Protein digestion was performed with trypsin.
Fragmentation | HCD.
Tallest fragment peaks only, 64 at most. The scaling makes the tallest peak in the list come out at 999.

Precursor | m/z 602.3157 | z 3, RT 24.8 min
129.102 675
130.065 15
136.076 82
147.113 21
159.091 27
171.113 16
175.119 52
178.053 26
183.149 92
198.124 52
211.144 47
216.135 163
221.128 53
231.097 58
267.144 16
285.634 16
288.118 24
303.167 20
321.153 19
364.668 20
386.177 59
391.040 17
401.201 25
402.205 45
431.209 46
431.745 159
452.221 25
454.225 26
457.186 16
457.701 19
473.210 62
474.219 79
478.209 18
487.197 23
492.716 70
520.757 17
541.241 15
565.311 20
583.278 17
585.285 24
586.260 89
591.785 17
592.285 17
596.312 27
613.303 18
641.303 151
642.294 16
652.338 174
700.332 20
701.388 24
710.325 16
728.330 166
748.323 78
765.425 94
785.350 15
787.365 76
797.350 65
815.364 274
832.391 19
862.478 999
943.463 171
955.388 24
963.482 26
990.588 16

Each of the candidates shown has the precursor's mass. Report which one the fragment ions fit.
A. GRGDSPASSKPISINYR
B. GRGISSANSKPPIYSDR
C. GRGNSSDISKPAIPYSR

Select A (GRGDSPASSKPISINYR).

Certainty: secure, 99%
Peaks accounted for:
* 136.076 = immonium Y
* 175.119 = y(1)
* 183.149 = int PI-CO
* 198.124 = int SK-H2O
* 211.144 = int PI
* 216.135 = int SK
* 285.634 = b(6) 2+
* 303.167 = int SSK
* 321.153 = b(7) 2+
* 364.668 = b(8) 2+
* 386.177 = b(4)
* 431.745 = y(7) 2+
* 452.221 = y(3)
* 473.210 = b(5)
* 520.757 = b(11) 2+
* 565.311 = y(4)
* 596.312 = precursor-H2O 3+
* 613.303 = a(7)
* 641.303 = b(7)
* 652.338 = y(5)
* 700.332 = a(8)
* 701.388 = y(13)-H2O 2+
* 710.325 = b(8)-H2O
* 728.330 = b(8)
* 765.425 = y(6)
* 787.365 = a(9)
* 797.350 = b(9)-H2O
* 815.364 = b(9)
* 862.478 = y(7)
* 943.463 = b(10)
* 990.588 = y(8)